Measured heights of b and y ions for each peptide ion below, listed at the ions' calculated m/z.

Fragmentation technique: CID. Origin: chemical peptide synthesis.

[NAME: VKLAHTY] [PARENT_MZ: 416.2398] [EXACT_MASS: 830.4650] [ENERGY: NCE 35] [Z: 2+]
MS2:
MZ 182.081 INT 100 [y1],
MZ 228.171 INT 270 [b2],
MZ 283.129 INT 190 [y2],
MZ 302.658 INT 30 [y5^2],
MZ 325.703 INT 190 [b6^2],
MZ 341.255 INT 110 [b3],
MZ 366.706 INT 250 [y6^2],
MZ 420.188 INT 30 [y3],
MZ 491.225 INT 120 [y4],
MZ 549.351 INT 180 [b5],
MZ 604.309 INT 999 [y5],
MZ 650.398 INT 90 [b6],
MZ 732.404 INT 50 [y6]

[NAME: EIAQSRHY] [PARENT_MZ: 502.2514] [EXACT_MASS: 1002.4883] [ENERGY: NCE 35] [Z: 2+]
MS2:
MZ 182.081 INT 154 [y1],
MZ 243.134 INT 154 [b2],
MZ 319.140 INT 154 [y2],
MZ 345.670 INT 154 [y5^2],
MZ 381.188 INT 692 [y6^2],
MZ 411.714 INT 999 [b7^2],
MZ 437.730 INT 307 [y7^2],
MZ 475.241 INT 307 [y3],
MZ 562.273 INT 461 [y4],
MZ 685.363 INT 230 [b6],
MZ 690.332 INT 230 [y5],
MZ 761.369 INT 692 [y6],
MZ 822.422 INT 154 [b7]

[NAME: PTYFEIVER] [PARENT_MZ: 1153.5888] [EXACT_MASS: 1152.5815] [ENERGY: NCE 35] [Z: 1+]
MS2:
MZ 362.171 INT 50 [b3],
MZ 403.230 INT 60 [y3],
MZ 509.239 INT 240 [b4],
MZ 516.314 INT 669 [y4],
MZ 638.282 INT 719 [b5],
MZ 645.357 INT 100 [y5],
MZ 751.366 INT 999 [b6],
MZ 792.425 INT 310 [y6],
MZ 850.435 INT 460 [b7],
MZ 955.488 INT 240 [y7],
MZ 979.477 INT 340 [b8],
MZ 1056.536 INT 210 [y8]

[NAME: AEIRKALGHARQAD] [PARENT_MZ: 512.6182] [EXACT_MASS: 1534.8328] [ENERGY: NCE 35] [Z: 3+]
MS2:
MZ 201.087 INT 34 [b2],
MZ 245.124 INT 34 [y4^2],
MZ 333.140 INT 17 [y3],
MZ 335.206 INT 34 [b6^2],
MZ 349.172 INT 322 [y6^2],
MZ 377.683 INT 203 [y7^2],
MZ 391.748 INT 34 [b7^2],
MZ 420.259 INT 34 [b8^2],
MZ 434.225 INT 68 [y8^2],
MZ 469.744 INT 119 [y9^2],
MZ 470.272 INT 34 [b4],
MZ 489.242 INT 694 [y4],
MZ 524.307 INT 68 [b10^2],
MZ 533.791 INT 17 [y10^2],
MZ 560.279 INT 390 [y5],
MZ 598.367 INT 51 [b5],
MZ 602.357 INT 68 [b11^2],
MZ 611.842 INT 51 [y11^2],
MZ 666.386 INT 85 [b12^2],
MZ 668.384 INT 152 [y12^2],
MZ 669.404 INT 85 [b6],
MZ 697.338 INT 999 [y6],
MZ 701.905 INT 119 [b13^2],
MZ 732.905 INT 51 [y13^2],
MZ 754.359 INT 136 [y7],
MZ 782.488 INT 85 [b7],
MZ 839.510 INT 102 [b8],
MZ 867.443 INT 17 [y8]